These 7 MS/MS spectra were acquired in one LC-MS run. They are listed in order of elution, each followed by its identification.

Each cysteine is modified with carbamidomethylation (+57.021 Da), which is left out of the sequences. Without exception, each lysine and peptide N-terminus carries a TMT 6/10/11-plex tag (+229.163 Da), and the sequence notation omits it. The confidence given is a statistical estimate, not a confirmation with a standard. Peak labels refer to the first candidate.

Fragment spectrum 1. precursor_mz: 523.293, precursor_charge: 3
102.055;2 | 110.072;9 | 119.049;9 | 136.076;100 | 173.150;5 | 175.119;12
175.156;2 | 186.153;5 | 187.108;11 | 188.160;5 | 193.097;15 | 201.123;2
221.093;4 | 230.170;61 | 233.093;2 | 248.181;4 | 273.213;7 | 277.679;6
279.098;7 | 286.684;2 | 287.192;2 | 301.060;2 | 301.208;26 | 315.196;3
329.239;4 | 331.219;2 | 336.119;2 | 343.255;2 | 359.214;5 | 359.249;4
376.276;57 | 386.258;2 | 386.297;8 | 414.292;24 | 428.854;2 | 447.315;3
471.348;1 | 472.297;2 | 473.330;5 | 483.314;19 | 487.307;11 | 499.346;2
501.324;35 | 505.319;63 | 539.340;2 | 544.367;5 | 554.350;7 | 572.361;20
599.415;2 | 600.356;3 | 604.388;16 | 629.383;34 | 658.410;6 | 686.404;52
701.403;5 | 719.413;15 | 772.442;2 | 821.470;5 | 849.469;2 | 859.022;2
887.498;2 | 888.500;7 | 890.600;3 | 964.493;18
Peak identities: 376.276 (y1 +K), 505.319 (y2 +E), 604.388 (y3 +V), 719.413 (y4 +D), 301.208 (b1 +A), 414.292 (b2 +L), 501.324 (b3 +S), 572.361 (b4 +A), 629.383 (b5 +G), 686.404 (b6 +G), 849.469 (b7 +Y), 964.493 (b8 +D), 359.249 (y1-NH3), 487.307 (y2-H2O), 701.403 (y4-H2O), 483.314 (b3-H2O), 554.350 (b4-H2O), 273.213 (a1), 386.297 (a2), 473.330 (a3), 544.367 (a4), 658.410 (a6), 821.470 (a7), 193.097 (int. GY-CO), 201.123 (int. LS), 221.093 (int. GY), 279.098 (int. YD), 336.119 (int. GYD), 102.055 (immonium E), 136.076 (immonium Y), 230.170 (intact tag)
Possible peptides:
- ALSAGGYDVEK [secure, 99%]
Monoisotopic mass: 1566.8659 Da; Cleavages seen: 10 of 10; Order taken from the database: none

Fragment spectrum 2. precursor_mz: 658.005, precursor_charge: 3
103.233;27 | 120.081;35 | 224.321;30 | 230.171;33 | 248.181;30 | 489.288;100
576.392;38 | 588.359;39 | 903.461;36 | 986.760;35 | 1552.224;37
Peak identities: 576.392 (y3 +VTK), 489.288 (b3 +STA), 588.359 (b4 +V), 903.461 (b7 +EAD), 120.081 (immonium F), 230.171 (intact tag)
Possible peptides:
- STAVEADCDFAVTK [probable, 90%]
Monoisotopic mass: 1971.0025 Da; Cleavages seen: 4 of 13; Protein's organism: Danio rerio; Order taken from the database: S1-A3, E5-D7, C8-A11, V12-K14

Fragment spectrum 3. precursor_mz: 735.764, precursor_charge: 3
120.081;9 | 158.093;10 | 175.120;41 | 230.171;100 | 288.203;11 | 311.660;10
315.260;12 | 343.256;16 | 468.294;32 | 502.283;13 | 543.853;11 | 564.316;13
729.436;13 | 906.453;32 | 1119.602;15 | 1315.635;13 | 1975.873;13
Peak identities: 175.120 (y1 +R), 288.203 (y2 +L), 1119.602 (y9), 343.256 (b1 +I), 729.436 (b5), 543.853 (b6++ +K), 158.093 (y1-NH3), 315.260 (a1), 230.171 (intact tag)
Possible peptides:
- ILASDKPYITVEELR [probable, 90%]
Monoisotopic mass: 2204.2822 Da; Cleavages seen: 5 of 14; Protein's organism: Danio rerio; Order taken from the database: L2-D5, P7-E13

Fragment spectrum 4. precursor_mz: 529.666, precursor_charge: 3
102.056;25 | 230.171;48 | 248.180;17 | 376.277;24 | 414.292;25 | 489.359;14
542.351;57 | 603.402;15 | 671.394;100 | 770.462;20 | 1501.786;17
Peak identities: 376.277 (y1 +K), 489.359 (y2 +L), 603.402 (y3 +N), 414.292 (b2 +LA), 542.351 (b3 +Q), 671.394 (b4 +E), 770.462 (b5 +V), 102.056 (immonium E), 230.171 (intact tag)
Possible peptides:
- LAQEVLTNLK [secure, 99%]
Monoisotopic mass: 1585.9809 Da; Cleavages seen: 7 of 9; Protein's organism: Danio rerio; Order taken from the database: L1-A2, L6-T7

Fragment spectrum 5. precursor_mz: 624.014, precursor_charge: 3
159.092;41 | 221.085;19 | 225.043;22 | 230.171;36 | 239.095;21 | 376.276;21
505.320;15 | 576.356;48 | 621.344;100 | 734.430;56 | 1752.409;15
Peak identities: 376.276 (y1 +K), 505.320 (y2 +E), 576.356 (y3 +A), 621.344 (b3 +LYD), 734.430 (b4 +I), 159.092 (immonium W), 230.171 (intact tag)
Possible peptides:
- LYDIWTSSVAEK [probable, 90%]
Monoisotopic mass: 1869.0290 Da; Cleavages seen: 5 of 11; Protein's organism: Danio rerio; Order taken from the database: L1-D3, W5-V9

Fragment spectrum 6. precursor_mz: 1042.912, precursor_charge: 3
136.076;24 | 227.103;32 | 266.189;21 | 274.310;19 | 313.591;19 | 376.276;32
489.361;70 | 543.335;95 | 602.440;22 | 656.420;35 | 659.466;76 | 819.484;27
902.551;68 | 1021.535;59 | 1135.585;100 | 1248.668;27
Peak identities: 376.276 (y1 +K), 489.361 (y2 +L), 602.440 (y3 +I), 659.466 (y4 +G), 902.551 (y6 +NE), 543.335 (b3 +ALE), 656.420 (b4 +L), 819.484 (b5 +Y), 1021.535 (b7 +SD), 1135.585 (b8 +N), 1248.668 (b9 +I), 227.103 (int. PE), 136.076 (immonium Y)
Possible peptides:
- ALELYSDNIPAPELQEVLNEGILK [probable, 90%]
Monoisotopic mass: 3125.7266 Da; Cleavages seen: 11 of 23; Protein's organism: Danio rerio; Order taken from the database: A1-E3, S6-D7, P10-L18, N19-E20

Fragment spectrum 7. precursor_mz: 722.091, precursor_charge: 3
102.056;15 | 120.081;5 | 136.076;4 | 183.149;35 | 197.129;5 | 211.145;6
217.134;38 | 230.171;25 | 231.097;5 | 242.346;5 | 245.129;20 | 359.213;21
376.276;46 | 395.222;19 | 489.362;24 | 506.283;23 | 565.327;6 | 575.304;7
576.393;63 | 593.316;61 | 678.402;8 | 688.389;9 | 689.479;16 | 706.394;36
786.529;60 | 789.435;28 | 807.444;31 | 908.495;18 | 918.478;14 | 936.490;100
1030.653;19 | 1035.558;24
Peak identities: 376.276 (y1 +K), 489.362 (y2 +L), 576.393 (y3 +S), 689.479 (y4 +I), 786.529 (y5 +P), 1030.653 (y7 +PF), 359.213 (b1 +E), 506.283 (b2 +F), 593.316 (b3 +S), 706.394 (b4 +I), 807.444 (b5 +T), 936.490 (b6 +E), 1035.558 (b7 +V), 575.304 (b3-H2O), 688.389 (b4-H2O), 789.435 (b5-H2O), 918.478 (b6-H2O), 565.327 (a3), 678.402 (a4), 908.495 (a6), 183.149 (int. PI-CO), 197.129 (int. VP), 211.145 (int. PI), 217.134 (int. PF-CO), 231.097 (int. TE), 245.129 (int. PF), 102.056 (immonium E), 120.081 (immonium F), 230.171 (intact tag)
Possible peptides:
- EFSITEVVPFPISLK [secure, 99%]
Monoisotopic mass: 2163.2597 Da; Cleavages seen: 13 of 14; Protein's organism: Danio rerio; Order taken from the database: P9-F10

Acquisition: organism=Danio rerio. Tissue homogenized in urea/thiourea/CHAPS/TEAB; TCEP reduction, iodoacetamide alkylation, overnight trypsin digestion; TMT-6plex labelling and pooling; nanoLC gradient 5–95% acetonitrile, data-dependent acquisition on Q Exactive. Experimental condition: material: testis; time: 21 days exposure. The enzyme used for digestion was trypsin. The instrument was Q Exactive.